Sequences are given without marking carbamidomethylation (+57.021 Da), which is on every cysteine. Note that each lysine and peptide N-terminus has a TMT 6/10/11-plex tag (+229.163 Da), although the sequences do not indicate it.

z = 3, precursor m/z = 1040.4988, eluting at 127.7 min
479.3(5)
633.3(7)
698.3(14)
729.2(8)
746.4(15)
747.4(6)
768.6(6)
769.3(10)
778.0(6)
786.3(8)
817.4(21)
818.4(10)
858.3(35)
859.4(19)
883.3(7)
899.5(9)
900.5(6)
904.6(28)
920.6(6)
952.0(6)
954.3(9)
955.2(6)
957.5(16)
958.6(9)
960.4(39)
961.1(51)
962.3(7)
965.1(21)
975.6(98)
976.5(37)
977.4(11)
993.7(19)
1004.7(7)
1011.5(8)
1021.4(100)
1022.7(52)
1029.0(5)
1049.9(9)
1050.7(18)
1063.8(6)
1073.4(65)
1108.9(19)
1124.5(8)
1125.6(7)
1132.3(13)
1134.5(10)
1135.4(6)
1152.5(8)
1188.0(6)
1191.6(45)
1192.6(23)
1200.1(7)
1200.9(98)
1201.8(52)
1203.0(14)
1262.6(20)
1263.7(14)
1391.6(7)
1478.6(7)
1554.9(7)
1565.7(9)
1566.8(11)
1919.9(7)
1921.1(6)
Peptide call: FQQIASAPQPGSLSSEAGIYCCTFDR (confidence 0.99)
Matched intensity: 76%
Protein match: Pre-mRNA-splicing factor prp5 (PAPYR_3289, A0ABQ8UP91)
Protein positions: 390-415
Organism: Paratrimastix pyriformis
Observed mass: 3118.475 Da
Order not fixed by the main ion series: F1-Q3, P8-Q9, P10-G11, S12-L13, C22-R26
Fragment matches: y7+ (1021.4), b7+ (975.6), b9+ (1200.9), y19++ (1073.4), b9+ 13C (1201.8), y9+ (1191.6), y17++ (960.4), b7+ 13C (976.5), y6+ (858.3), b6+ (904.6), y9+ 13C (1192.6), b5+ (817.4), b17++ (965.1), y10+ (1262.6), y20++ (1108.9), y6+ 13C (859.4), b18++ (993.7), b7-H2O+ (957.5), b4+ (746.4), y5+ (698.3), y10+ 13C (1263.7), b5+ 13C (818.4), y8+ (1134.5), b7-H2O+ 13C (958.6), b19++ (1049.9), y13+ (1565.7), y21++ (1152.5), y11+ (1391.6), y15++ (883.3), b13+ (1554.9), b3+ (633.3), y17+ (1919.9), y12+ (1478.6), b16-H2O++ (920.6), b13++ (778.0), y22++ (1188.0), y17+ 13C (1921.1), b4+ 13C (747.4), y8+ 13C (1135.4)

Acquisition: This one is from Paratrimastix pyriformis. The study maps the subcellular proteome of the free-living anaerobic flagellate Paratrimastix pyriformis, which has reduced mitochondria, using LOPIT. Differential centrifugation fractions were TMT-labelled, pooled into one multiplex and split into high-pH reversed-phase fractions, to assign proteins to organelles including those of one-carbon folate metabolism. Conditions of this sample: material: cells; tmt channels: differential centrifugation subcellular fractions (LOPIT). Enzyme: trypsin. The spectra come from Orbitrap Fusion, and fragmentation was by CID. Low-resolution MS/MS; allow 0.5 m/z on fragment masses.